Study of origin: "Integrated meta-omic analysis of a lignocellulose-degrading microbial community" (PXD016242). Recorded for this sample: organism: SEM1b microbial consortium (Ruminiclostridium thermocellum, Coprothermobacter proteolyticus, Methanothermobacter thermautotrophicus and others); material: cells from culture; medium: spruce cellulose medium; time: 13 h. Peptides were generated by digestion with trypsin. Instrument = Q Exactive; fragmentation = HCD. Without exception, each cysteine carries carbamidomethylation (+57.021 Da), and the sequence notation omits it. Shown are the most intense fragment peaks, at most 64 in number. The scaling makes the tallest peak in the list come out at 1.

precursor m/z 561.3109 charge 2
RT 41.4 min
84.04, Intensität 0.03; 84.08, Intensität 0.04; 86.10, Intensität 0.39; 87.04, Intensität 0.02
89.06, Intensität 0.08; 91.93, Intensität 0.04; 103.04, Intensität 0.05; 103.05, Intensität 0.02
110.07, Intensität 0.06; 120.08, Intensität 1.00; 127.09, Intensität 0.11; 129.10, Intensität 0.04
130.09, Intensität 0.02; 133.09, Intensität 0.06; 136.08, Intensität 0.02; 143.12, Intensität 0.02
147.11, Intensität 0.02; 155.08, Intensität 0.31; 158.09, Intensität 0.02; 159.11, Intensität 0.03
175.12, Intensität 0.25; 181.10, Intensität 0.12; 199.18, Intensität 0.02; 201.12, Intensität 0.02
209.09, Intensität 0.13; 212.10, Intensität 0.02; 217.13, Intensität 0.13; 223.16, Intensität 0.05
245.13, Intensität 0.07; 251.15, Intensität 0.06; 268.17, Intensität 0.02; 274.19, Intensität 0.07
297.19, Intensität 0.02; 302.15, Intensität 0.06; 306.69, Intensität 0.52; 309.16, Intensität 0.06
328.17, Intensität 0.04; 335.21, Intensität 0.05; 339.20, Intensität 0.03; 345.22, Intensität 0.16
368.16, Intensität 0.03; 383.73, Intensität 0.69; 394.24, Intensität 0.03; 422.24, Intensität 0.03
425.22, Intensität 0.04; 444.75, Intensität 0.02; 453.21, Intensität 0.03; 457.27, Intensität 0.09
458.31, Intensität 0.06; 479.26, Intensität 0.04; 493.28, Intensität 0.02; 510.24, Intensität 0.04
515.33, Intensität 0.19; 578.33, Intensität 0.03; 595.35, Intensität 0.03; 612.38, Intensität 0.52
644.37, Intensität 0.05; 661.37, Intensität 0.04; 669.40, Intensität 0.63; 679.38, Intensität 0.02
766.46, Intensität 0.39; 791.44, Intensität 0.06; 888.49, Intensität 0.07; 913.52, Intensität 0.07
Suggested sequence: [Gln->pyro-Glu]-QPFPGPGLAVR
Assignment confidence: almost certain, 99%
Intensity explained: 85%
Cleavages seen: 9 of 10
Precursor neutral mass: 1120.607 Da
Order not fixed by the main ion series: Q1-P2
Marked peaks: 175.12 is y1; 274.19 is y2; 345.22 is y3; 458.31 is y4; 515.33 is y5; 612.38 is y6; 306.69 is y6^2+; 669.40 is y7; 335.21 is y7^2+; 766.46 is y8; 383.73 is y8^2+; 913.52 is y9; 457.27 is y9^2+; 209.09 is b2; 453.21 is b4; 510.24 is b5; 158.09 is y1-17; 595.35 is y6-17; 84.04 is a1; 181.10 is a2; 328.17 is a3; 425.22 is a4; 127.09 is internal-PG-28; 155.08 is internal-PG; 212.10 is internal-GPG; 217.13 is internal-PF-28; 245.13 is internal-PF; 268.17 is internal-PGL; 302.15 is internal-FPG; 309.16 is internal-PGPG; 339.20 is internal-PGLA; 422.24 is internal-PGPGL; 493.28 is internal-PGPGLA; 86.10 is immonium L/I; 120.08 is immonium F
Apparently also in the isolation window: HIVEVTIPFEGGLLR, charge 3, m/z 560.66; its peaks: 251.15 is b2; 479.26 is b4; 578.33 is b5; 644.37 is y6; 679.38 is b6; 791.44 is y7; 888.49 is y8